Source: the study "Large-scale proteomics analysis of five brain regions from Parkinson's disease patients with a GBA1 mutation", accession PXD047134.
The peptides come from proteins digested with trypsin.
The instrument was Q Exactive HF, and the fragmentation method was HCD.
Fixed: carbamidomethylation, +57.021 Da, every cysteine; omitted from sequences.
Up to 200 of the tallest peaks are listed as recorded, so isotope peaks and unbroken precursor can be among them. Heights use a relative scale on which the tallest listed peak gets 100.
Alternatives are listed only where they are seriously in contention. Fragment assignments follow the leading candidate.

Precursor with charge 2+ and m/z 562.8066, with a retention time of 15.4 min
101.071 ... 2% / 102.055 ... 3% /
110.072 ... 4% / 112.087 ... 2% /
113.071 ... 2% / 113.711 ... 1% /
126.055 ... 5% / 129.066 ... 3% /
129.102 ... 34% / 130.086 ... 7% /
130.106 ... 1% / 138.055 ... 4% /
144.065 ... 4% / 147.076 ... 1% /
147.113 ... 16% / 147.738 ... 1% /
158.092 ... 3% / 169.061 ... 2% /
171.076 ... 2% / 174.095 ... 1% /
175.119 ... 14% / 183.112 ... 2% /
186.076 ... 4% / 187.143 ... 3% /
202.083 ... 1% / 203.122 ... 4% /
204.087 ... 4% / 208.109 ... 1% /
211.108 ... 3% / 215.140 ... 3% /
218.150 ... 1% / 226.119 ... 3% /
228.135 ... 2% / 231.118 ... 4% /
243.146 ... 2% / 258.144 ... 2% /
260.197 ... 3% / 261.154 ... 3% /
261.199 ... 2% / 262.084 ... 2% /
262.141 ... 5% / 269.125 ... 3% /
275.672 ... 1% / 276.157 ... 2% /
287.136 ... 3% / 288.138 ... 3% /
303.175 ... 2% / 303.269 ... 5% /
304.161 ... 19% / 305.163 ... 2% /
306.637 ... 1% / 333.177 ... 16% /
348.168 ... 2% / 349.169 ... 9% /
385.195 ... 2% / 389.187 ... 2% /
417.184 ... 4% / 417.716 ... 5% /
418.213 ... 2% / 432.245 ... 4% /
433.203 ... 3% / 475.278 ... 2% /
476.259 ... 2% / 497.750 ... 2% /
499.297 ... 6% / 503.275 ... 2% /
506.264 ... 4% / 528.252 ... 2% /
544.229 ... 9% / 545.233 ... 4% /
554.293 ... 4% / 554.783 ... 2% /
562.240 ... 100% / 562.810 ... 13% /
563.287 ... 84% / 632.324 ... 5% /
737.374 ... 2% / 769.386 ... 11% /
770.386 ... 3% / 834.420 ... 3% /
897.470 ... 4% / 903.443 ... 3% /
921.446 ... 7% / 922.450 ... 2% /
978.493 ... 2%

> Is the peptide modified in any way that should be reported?
None to report.

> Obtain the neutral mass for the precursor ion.
Take the m/z, subtract 1.00728, multiply what remains by 2, and you get 1123.599 Da.

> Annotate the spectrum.
mz,ion
129.102,y1-H2O
147.113,y1
562.810,precursor²⁺
769.386,y6
130.086,y1-NH3
632.324,y5
110.072,Imm-H
506.264,y8²⁺
554.293,precursor-NH3²⁺
897.470,y7
770.386,y6 iso1
211.108,b2-NH3
260.197,y2
102.055,Imm-E
978.493,b8
385.195,y6²⁺
228.135,b2
475.278,b4-H2O
497.750,y8-NH3²⁺
476.259,b4-NH3
130.106,y1-H2O iso1

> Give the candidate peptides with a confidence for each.
LNKHEENLK, 99%

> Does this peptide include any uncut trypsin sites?
The sequence shows 1: after K3.

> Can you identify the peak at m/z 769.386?
Peak m/z 769.386 -> y6: the last 6 residues (HEENLK), charge 1+.

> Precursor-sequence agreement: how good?
Against the calculated m/z of 562.8066, the error is +0.1 ppm.

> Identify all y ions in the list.
y1, y2, y5, y6, y7 and y8.